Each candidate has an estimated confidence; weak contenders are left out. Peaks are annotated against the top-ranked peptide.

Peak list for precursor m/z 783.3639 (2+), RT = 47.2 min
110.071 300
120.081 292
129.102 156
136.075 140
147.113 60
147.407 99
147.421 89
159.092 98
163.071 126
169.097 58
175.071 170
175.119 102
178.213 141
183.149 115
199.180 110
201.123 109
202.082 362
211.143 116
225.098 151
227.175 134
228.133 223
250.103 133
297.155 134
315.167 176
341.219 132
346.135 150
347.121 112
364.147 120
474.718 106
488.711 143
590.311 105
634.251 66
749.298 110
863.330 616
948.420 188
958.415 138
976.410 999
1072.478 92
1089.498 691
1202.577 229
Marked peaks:
m/z 976.410: b8
m/z 1089.498: b9
m/z 863.330: b7
m/z 202.082: int(NS)
m/z 110.071: imm. H
m/z 120.081: imm. F
m/z 1202.577: b10
m/z 228.133: int(NI)
m/z 948.420: a8
m/z 315.167: int(LNS)
m/z 175.071: int(SS)
m/z 225.098: b2
m/z 346.135: y4-H2O
m/z 488.711: b8^2
m/z 958.415: b8-H2O
m/z 297.155: int(LNS-H2O)
m/z 227.175: int(IL)
m/z 250.103: y3
m/z 341.219: int(NIL)
m/z 163.071: y2
m/z 364.147: y4
m/z 347.121: y4-NH3
m/z 749.298: b6
m/z 199.180: int(IL-CO)
m/z 590.311: y6
m/z 1072.478: b9-NH3
m/z 634.251: b5
Best hit: HSFFDDNILLNSSG
How sure: almost certain, 99%
Elemental formula: C69H100N18O24
Error: -1.6 ppm
Intensity explained: 82%
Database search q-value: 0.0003
Stretches of unproven order: H1-S2, F3-D5, S13-G14

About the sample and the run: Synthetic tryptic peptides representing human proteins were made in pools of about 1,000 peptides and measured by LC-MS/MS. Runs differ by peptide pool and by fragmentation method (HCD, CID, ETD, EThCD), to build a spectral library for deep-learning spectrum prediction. Sample details: run type: standard; material: synthetic tryptic peptide pool. Spectra from Orbitrap Fusion ETD, fragmentation method HCD. These are synthetic peptides, not a digest.